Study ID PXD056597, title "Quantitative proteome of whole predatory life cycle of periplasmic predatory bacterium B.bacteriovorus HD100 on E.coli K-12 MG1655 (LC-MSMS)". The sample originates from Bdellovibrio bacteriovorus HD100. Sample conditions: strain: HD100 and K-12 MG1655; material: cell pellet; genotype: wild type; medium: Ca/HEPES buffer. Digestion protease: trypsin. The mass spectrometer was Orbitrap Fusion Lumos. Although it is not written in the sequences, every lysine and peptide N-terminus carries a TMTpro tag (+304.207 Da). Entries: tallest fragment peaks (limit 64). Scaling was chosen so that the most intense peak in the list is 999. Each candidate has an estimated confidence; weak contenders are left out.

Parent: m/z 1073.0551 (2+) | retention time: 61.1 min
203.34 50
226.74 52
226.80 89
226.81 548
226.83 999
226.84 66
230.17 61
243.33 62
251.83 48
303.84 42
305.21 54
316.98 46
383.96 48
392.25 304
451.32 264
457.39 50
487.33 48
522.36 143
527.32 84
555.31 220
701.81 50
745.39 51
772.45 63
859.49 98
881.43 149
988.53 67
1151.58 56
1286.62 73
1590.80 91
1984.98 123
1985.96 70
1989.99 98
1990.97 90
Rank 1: SYPNDLYESSYAK
Confidence: 99%
Mods: only the fixed ones
Error: +1.6 ppm
Share of listed intensity explained: 38%
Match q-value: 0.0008
Protein match: Deoxyribodipyrimidine photolyase-class I (phr, Q6ML17)
Residues whose order the peaks leave open: P3-D5, S10-Y11
Fragment ions: [(392.25, "b1"), (451.32, "y1"), (555.31, "b2"), (881.43, "b5"), (522.36, "y2"), (859.49, "y5"), (1590.80, "y11"), (527.32, "a2"), (1286.62, "b8"), (988.53, "y6"), (772.45, "y4"), (1151.58, "y7"), (305.21, "cleaved tag")]